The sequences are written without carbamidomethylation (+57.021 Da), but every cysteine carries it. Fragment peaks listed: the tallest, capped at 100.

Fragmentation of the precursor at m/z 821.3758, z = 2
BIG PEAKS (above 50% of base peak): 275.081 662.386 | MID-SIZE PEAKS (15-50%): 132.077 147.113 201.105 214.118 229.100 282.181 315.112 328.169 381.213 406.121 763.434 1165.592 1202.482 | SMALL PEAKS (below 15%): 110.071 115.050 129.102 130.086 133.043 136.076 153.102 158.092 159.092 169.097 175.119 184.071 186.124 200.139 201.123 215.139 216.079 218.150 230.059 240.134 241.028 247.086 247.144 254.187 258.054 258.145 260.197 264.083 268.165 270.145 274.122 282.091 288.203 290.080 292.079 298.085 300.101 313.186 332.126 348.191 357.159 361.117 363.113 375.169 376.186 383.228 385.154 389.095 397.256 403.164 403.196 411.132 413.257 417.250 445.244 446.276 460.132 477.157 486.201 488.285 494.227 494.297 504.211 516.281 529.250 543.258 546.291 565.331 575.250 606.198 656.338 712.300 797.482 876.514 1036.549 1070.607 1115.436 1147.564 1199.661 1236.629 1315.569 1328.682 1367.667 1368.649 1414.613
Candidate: NCMAECLTPAIYAK
Confidence in the match: 99%
Modified residues: only the fixed ones | Monoisotopic mass: 1640.7361 Da | Error: +0.6 ppm | Explained intensity: 62% | Protein match: Creatine kinase S-type, mitochondrial (CKMT2, P17540) | Protein positions: 62-75 | Organism: Homo sapiens | Order taken from the database: N1-C2
Fragment assignments: 129.102 y1-H2O, 130.086 y1-NH3, 133.043 immonium C(cam), 136.076 immonium Y, 147.113 y1, 169.097 int PA, 200.139 y2-H2O, 201.123 y2-NH3, 215.139 int LT, 218.150 y2, 247.086 a2, 258.054 b2-NH3, 264.083 int CM-CO, 270.145 int TPA, 274.122 int CL, 275.081 b2, 282.181 int PAI, 290.080 int EC, 292.079 int CM, 332.126 int MAE, 348.191 int AIY, 357.159 int CLT-H2O, 361.117 int AEC, 363.113 int CMA, 375.169 int CLT, 381.213 y3, 383.228 int LTPA, 385.154 int ECL-H2O, 389.095 b3-NH3, 403.164 int ECL, 406.121 b3, 445.244 int PAIY, 460.132 b4-NH3, 477.157 b4, 494.297 y4, 504.211 int ECLT, 516.281 int PAIYA, 565.331 y5, 606.198 b5, 662.386 y6, 763.434 y7, 876.514 y8, 1036.549 y9, 1165.592 y10, 1236.629 y11, 1367.667 y12

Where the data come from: Sample: Homo sapiens. The data were collected using HCD fragmentation.